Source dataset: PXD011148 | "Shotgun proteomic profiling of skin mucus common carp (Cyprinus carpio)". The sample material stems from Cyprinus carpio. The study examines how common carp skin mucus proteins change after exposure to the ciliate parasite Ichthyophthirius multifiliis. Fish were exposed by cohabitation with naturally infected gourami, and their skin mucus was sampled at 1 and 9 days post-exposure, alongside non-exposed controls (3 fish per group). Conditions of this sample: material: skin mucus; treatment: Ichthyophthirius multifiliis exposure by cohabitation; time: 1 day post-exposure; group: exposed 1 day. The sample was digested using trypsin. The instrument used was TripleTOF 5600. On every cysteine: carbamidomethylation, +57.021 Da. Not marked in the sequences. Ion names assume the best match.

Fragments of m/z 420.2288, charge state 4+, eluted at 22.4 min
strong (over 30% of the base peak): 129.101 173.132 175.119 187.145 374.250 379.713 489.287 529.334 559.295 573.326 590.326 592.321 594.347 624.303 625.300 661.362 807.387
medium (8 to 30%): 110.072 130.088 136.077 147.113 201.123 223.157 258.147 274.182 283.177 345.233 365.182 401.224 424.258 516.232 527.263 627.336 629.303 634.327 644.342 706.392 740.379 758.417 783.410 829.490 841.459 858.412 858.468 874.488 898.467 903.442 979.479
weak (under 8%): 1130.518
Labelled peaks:
136.077: imm(Y)
175.119: y1
374.250: y3
379.713: y7²⁺
590.326: y5
644.342: y6-NH3
661.362: y6
758.417: y7
807.387: b7
903.442: b8-NH3
Top hit: YKATLDDIPATDAKR - fairly confident, 90%
Monoisotopic mass: 1676.8733 Da
Precursor error: +7.6 ppm
Intensity explained: 30%
Measured neutral mass: 1676.886 Da